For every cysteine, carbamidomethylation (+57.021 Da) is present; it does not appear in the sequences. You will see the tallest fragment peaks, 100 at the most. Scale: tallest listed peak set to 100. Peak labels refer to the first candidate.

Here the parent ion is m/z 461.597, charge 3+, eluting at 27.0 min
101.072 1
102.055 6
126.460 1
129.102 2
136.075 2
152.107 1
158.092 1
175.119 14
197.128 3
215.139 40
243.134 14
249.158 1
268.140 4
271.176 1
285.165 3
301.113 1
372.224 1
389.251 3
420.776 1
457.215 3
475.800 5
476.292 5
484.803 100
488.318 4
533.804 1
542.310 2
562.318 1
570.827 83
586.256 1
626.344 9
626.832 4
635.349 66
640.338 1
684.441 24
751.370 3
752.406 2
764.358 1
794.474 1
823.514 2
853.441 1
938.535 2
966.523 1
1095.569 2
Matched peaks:
175.119 → y1
389.251 → y3
488.318 → y4
684.441 → y6
420.776 → y7(2+)
484.803 → y8(2+)
542.310 → y9(2+)
570.827 → y10(2+)
635.349 → y11(2+)
243.134 → b2
1095.569 → b10
158.092 → y1-NH3
271.176 → y2-NH3
372.224 → y3-NH3
823.514 → y7-NH3
475.800 → y8-H2O(2+)
476.292 → y8-NH3(2+)
533.804 → y9-NH3(2+)
562.318 → y10-NH3(2+)
626.344 → y11-H2O(2+)
626.832 → y11-NH3(2+)
215.139 → a2
197.128 → int(PV)
285.165 → int(QR)
301.113 → int(GDQ)
457.215 → int(GDQR)
101.072 → imm. Q
102.055 → imm. E
First choice: LEGDQRPVVTLR
Match confidence: high
Close rivals: n/a
Elemental formula: C59H103N19O19
Calculated mass: 1381.7678 Da
Matched intensity: 94%
Source protein: Alpha-methylacyl-CoA racemase (SMACR_04486, A0A8S8ZUR6)
Protein's organism: Sordaria macrospora
Neutral mass: 1381.769 Da
Residues whose order the peaks leave open: P7-V8

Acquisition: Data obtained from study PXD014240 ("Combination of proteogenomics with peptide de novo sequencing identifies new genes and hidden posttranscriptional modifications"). Organism: Sordaria macrospora. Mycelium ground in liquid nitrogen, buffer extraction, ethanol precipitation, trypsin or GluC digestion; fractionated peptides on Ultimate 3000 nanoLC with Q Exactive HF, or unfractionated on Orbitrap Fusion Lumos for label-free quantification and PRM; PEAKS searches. Recorded for this sample: strain: R19027 (wild type); genotype: wild type; genome: PRJNA391581; material: mycelium; time: 7 days; medium: BMM liquid medium; method: trypsin digestion, pH 8. Digest: trypsin.